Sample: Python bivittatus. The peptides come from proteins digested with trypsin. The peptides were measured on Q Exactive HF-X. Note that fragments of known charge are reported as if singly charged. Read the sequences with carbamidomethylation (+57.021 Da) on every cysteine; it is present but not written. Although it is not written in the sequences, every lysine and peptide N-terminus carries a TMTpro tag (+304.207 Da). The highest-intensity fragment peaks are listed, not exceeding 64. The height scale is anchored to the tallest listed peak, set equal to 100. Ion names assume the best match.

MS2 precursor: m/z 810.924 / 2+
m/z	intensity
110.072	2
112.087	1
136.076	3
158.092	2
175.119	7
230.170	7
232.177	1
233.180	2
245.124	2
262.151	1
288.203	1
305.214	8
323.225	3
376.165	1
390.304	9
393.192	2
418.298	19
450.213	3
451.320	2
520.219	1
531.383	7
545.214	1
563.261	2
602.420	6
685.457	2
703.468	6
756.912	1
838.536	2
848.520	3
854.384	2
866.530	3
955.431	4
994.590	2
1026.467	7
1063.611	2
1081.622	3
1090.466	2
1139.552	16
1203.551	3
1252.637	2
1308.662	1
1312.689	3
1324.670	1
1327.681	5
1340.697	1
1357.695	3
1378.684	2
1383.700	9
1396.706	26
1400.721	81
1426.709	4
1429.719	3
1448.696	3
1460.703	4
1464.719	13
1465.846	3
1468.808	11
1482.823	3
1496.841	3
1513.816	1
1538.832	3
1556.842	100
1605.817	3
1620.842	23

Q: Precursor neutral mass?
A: (m/z − 1.00728) × 2 = 1619.833 Da.

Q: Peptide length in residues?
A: 11 residues in total.

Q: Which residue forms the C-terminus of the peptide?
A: That is arginine (R).

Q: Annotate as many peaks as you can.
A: 175.119 y1 +R, 262.151 y2 +S, 393.192 y3 +M, 1090.466 y9, 1203.551 y10 +L, 418.298 b1 +I, 531.383 b2 +L, 602.420 b3 +A, 703.468 b4 +T, 866.530 b5 +Y, 994.590 b6 +Q, 1081.622 b7 +S, 158.092 y1-NH3, 245.124 y2-NH3, 376.165 y3-NH3, 563.261 y5-CH4SO, 854.384 y7-CH4SO, 955.431 y8-CH4SO, 1026.467 y9-CH4SO, 1139.552 y10-CH4SO, 685.457 b4-H2O, 848.520 b5-H2O, 1063.611 b7-H2O, 390.304 a1, 838.536 a5, 1620.842 prec, 112.087 imm R-NH3, 136.076 imm Y, 305.214 tag ion

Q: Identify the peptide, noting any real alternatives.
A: ILATYQSM(+15.99)MSR
Chance of being right: 99%
Lower-ranked matches: -

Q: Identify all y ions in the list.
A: y1, y2, y3, y9 and y10.